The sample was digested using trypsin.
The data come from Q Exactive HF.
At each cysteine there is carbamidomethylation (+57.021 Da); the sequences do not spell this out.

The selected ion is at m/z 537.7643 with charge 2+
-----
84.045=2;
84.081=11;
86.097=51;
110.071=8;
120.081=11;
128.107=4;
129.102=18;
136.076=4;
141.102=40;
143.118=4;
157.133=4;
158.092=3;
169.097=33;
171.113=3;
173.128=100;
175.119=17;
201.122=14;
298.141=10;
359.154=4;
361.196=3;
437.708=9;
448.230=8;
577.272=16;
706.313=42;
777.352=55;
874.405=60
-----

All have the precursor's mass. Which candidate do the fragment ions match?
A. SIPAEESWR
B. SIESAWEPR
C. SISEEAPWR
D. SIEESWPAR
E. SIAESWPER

Choice A, SIPAEESWR.

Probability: 99%
What each peak is: imm(E-H2O) at 84.045 | imm(L/I) at 86.097 | int. PA-CO at 141.102 | y1-NH3 at 158.092 | int. PA at 169.097 | a2 at 173.128 | y1 at 175.119 | b2 at 201.122 | int. PAE at 298.141 | y2 at 361.196 | y7++ at 437.708 | y3 at 448.230 | y4 at 577.272 | y5 at 706.313 | y6 at 777.352 | y7 at 874.405